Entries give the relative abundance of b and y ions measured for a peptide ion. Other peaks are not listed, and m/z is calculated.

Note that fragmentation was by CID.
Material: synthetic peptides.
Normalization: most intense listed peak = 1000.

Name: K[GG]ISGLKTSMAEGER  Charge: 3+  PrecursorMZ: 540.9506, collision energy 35
```
175.119 → 20 <y(1)+>
346.655 → 40 <y(6)++>
356.229 → 150 <b(2)+>
361.183 → 120 <y(3)+>
371.235 → 10 <b(6)++>
390.171 → 50 <y(7)++>
421.758 → 50 <b(7)++>
440.695 → 50 <y(8)++>
443.261 → 50 <b(3)+>
465.274 → 80 <b(8)++>
490.226 → 150 <y(4)+>
500.283 → 10 <b(4)+>
504.743 → 140 <y(9)++>
530.795 → 80 <b(9)++>
561.263 → 300 <y(5)+>
566.313 → 50 <b(10)++>
589.795 → 90 <y(11)++>
613.367 → 120 <b(5)+>
630.834 → 50 <b(11)++>
633.311 → 1000 <y(12)++>
659.345 → 10 <b(12)++>
689.853 → 50 <y(13)++>
692.303 → 130 <y(6)+>
723.867 → 30 <b(13)++>
741.462 → 130 <b(6)+>
779.335 → 140 <y(7)+>
880.383 → 100 <y(8)+>
929.541 → 10 <b(8)+>
```

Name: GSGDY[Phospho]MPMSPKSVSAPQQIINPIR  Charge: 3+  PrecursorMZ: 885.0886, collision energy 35
```
288.203 → 10 <y(2)+>
317.109 → 20 <b(4)+>
385.256 → 130 <y(3)+>
427.266 → 20 <y(7)++>
491.296 → 20 <y(8)++>
499.299 → 220 <y(4)+>
539.822 → 760 <y(9)++>
560.139 → 50 <b(5)+>
575.341 → 90 <y(10)++>
612.383 → 400 <y(5)+>
616.230 → 40 <b(11)++>
618.857 → 30 <y(11)++>
659.746 → 20 <b(12)++>
668.391 → 10 <y(12)++>
691.179 → 180 <b(6)+>
709.280 → 30 <b(13)++>
711.907 → 60 <y(13)++>
725.467 → 260 <y(6)+>
752.796 → 40 <b(14)++>
775.954 → 50 <y(14)++>
788.232 → 110 <b(7)+>
824.481 → 680 <y(15)++>
836.841 → 190 <b(16)++>
853.525 → 660 <y(7)+>
867.997 → 210 <y(16)++>
900.870 → 60 <b(17)++>
919.273 → 80 <b(8)+>
933.517 → 80 <y(17)++>
964.900 → 90 <b(18)++>
981.584 → 1000 <y(8)+>
1006.305 → 140 <b(9)+>
1021.442 → 90 <b(19)++>
1047.564 → 320 <y(19)++>
1077.984 → 10 <b(20)++>
1078.637 → 550 <y(9)+>
1103.357 → 10 <b(10)+>
1135.005 → 80 <b(21)++>
1149.674 → 130 <y(10)+>
1169.078 → 100 <y(20)++>
1183.531 → 20 <b(22)++>
1226.592 → 80 <y(21)++>
1231.452 → 50 <b(11)+>
1236.706 → 150 <y(11)+>
1240.073 → 50 <b(23)++>
1255.103 → 70 <y(22)++>
1298.619 → 10 <y(23)++>
1335.774 → 20 <y(12)+>
1417.553 → 30 <b(13)+>
1422.806 → 30 <y(13)+>
1504.585 → 30 <b(14)+>
1575.622 → 180 <b(15)+>
```

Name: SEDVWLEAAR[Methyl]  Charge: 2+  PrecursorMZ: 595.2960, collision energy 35
```
189.135 → 60 <y(1)+>
217.082 → 80 <b(2)+>
260.172 → 60 <y(2)+>
331.209 → 130 <y(3)+>
332.109 → 270 <b(3)+>
431.177 → 400 <b(4)+>
460.251 → 340 <y(4)+>
487.259 → 20 <y(8)++>
573.336 → 500 <y(5)+>
617.257 → 230 <b(5)+>
730.341 → 210 <b(6)+>
759.415 → 1000 <y(6)+>
858.483 → 100 <y(7)+>
859.383 → 120 <b(7)+>
930.420 → 60 <b(8)+>
973.510 → 260 <y(8)+>
1001.457 → 90 <b(9)+>
```

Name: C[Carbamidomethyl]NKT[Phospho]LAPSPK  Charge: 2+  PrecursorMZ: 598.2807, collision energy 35
```
244.166 → 250 <y(2)+>
275.081 → 90 <b(2)+>
331.198 → 70 <y(3)+>
397.196 → 10 <y(7)++>
403.176 → 210 <b(3)+>
428.250 → 1000 <y(4)+>
461.244 → 70 <y(8)++>
476.702 → 40 <b(8)++>
499.287 → 550 <y(5)+>
518.265 → 90 <y(9)++>
525.228 → 60 <b(9)++>
584.190 → 50 <b(4)+>
612.372 → 240 <y(6)+>
697.274 → 50 <b(5)+>
768.311 → 430 <b(6)+>
793.386 → 110 <y(7)+>
921.481 → 80 <y(8)+>
952.396 → 80 <b(8)+>
1049.449 → 20 <b(9)+>
```

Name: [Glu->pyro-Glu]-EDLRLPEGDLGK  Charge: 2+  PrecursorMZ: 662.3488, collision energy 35
```
204.134 → 50 <y(2)+>
317.218 → 300 <y(3)+>
432.245 → 10 <y(4)+>
489.267 → 110 <y(5)+>
492.777 → 10 <y(9)++>
496.251 → 60 <b(4)+>
549.319 → 1000 <y(10)++>
609.336 → 130 <b(5)+>
618.309 → 10 <y(6)+>
715.362 → 140 <y(7)+>
828.446 → 60 <y(8)+>
835.431 → 150 <b(7)+>
892.452 → 30 <b(8)+>
1007.479 → 660 <b(9)+>
1120.563 → 180 <b(10)+>
1177.585 → 130 <b(11)+>
```

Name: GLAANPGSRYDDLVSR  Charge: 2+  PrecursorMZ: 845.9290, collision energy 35
```
262.151 → 20 <y(2)+>
361.219 → 20 <y(3)+>
427.230 → 10 <b(5)+>
474.303 → 760 <y(4)+>
589.330 → 440 <y(5)+>
609.281 → 10 <b(12)++>
632.818 → 180 <y(11)++>
665.823 → 10 <b(13)++>
689.839 → 30 <y(12)++>
704.357 → 40 <y(6)+>
725.358 → 30 <y(13)++>
760.876 → 60 <y(14)++>
817.418 → 60 <y(15)++>
824.437 → 80 <b(9)+>
867.421 → 50 <y(7)+>
987.501 → 20 <b(10)+>
1102.528 → 540 <b(11)+>
1217.555 → 1000 <b(12)+>
1264.628 → 20 <y(11)+>
1330.639 → 40 <b(13)+>
1429.707 → 50 <b(14)+>
1516.739 → 40 <b(15)+>
```

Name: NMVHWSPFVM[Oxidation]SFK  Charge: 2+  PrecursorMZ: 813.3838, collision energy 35
```
246.091 → 42 <b(2)+>
345.159 → 125 <b(3)+>
381.213 → 62 <y(3)+>
482.218 → 354 <b(4)+>
528.249 → 83 <y(4)+>
623.281 → 42 <b(10)++>
627.317 → 42 <y(5)+>
641.308 → 562 <y(10)++>
666.797 → 21 <b(11)++>
668.297 → 542 <b(5)+>
690.842 → 292 <y(11)++>
740.331 → 21 <b(12)++>
755.329 → 354 <b(6)+>
756.362 → 188 <y(12)++>
774.385 → 125 <y(6)+>
871.438 → 479 <y(7)+>
958.470 → 1000 <y(8)+>
999.451 → 42 <b(8)+>
1098.519 → 104 <b(9)+>
1144.550 → 750 <y(9)+>
1245.554 → 62 <b(10)+>
1281.609 → 396 <y(10)+>
1380.677 → 42 <y(11)+>
1479.655 → 42 <b(12)+>
```

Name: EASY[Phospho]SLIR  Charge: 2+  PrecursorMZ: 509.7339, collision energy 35
```
175.119 → 200 <y(1)+>
201.087 → 10 <b(2)+>
288.119 → 170 <b(3)+>
401.287 → 100 <y(3)+>
409.694 → 1000 <y(6)++>
445.213 → 10 <y(7)++>
488.319 → 170 <y(4)+>
731.265 → 80 <b(6)+>
818.381 → 70 <y(6)+>
```